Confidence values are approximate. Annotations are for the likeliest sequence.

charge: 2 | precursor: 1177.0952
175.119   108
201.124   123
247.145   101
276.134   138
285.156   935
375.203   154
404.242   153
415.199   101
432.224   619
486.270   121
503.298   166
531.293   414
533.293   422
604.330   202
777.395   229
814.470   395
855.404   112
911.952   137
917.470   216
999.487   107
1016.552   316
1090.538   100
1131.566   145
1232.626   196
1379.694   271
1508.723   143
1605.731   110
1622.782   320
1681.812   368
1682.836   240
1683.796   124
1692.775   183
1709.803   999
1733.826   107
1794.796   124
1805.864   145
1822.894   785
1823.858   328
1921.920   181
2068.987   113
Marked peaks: y5 at 533.293, y8 +NNR at 917.470, y9 +V at 1016.552, y10 +D at 1131.566, y11 +T at 1232.626, y12 +F at 1379.694, y13 +E at 1508.723, y14 +N at 1622.782, y15 +S at 1709.803, y15 2+ at 855.404, y16 +I at 1822.894, y16 2+ at 911.952, b3 +GVQ at 285.156, b4 +F at 432.224, b5 +V at 531.293, y14-NH3 at 1605.731, y15-NH3 at 1692.775, y16-NH3 at 1805.864, y19-NH3 2+ at 1090.538, b4-NH3 at 415.199, a5 at 503.298, IS internal at 201.124, FV internal at 247.145, QF internal at 276.134, VQF internal at 375.203
Candidates:
1. GVQFVISNEFTDVNNRPTTSK: secure, 99%
Molecular formula: C102H161N29O35
Calculated mass: 2352.1710 Da
Backbone bonds with an ion: 12 of 20
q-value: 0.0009
Precursor neutral mass: 2352.176 Da

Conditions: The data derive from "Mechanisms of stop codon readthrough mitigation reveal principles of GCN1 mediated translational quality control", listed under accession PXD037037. Species in the dataset: Caenorhabditis elegans and Homo sapiens. Proteolytic enzyme: trypsin. The mass spectrometer used was Q Exactive HF, with HCD as the fragmentation method.